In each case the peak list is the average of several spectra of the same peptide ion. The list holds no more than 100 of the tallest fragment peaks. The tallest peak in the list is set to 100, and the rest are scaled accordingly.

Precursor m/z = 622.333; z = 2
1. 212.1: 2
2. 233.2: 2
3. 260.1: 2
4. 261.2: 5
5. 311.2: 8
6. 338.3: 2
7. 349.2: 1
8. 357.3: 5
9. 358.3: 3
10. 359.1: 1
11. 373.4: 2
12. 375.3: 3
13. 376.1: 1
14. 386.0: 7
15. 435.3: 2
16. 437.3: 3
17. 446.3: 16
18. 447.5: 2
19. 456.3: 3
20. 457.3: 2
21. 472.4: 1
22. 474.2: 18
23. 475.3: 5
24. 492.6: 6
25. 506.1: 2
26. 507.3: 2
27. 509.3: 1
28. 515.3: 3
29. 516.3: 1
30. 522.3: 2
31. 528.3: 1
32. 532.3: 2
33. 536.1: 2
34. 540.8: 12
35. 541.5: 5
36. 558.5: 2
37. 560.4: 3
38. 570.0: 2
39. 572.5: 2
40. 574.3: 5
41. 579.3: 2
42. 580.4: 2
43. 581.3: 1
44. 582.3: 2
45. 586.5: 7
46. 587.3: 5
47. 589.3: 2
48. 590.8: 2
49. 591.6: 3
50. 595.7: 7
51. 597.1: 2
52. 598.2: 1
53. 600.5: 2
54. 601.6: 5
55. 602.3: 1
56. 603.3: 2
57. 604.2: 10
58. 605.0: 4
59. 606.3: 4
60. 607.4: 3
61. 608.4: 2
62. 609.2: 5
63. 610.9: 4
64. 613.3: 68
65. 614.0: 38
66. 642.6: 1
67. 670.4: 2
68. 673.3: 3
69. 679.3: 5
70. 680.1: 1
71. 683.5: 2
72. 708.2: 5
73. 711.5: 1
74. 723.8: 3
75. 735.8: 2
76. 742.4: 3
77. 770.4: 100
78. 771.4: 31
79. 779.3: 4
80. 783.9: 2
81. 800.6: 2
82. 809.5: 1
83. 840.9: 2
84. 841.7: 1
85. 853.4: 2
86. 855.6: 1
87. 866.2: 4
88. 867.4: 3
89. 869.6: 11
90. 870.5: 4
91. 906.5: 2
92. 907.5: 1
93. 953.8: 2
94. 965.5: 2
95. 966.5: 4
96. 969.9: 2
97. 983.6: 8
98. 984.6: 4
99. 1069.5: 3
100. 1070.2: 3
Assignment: YPNVPVHVYR
Chance of being right: 99%
Calculated monoisotopic mass: 1242.6509 Da
Bonds covered: 9 of 9
Protein's organism: Schizosaccharomyces pombe
Order not fixed by the main ion series: none
Peak assignments: y6 770.4 | precursor-H2O²⁺ 613.3 | y6 isotope 771.4 | b4 474.2 | a4 446.3 | y9²⁺ 540.8 | y7 869.6 | y8 983.6 | b3-H2O 357.3 | y4 574.3 | b4 isotope 475.3 | b2 261.2 | y7 isotope 870.5 | y8 isotope 984.6 | y8-NH3 966.5 | b3 375.3 | b9 1069.5 | y3 437.3 | b4-H2O 456.3 | y5 673.3 | b8 906.5 | b8 isotope 907.5

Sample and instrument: The sample originates from Schizosaccharomyces pombe. Fragmentation = CID. Fragments were measured at unit resolution, so match them within 0.5 m/z.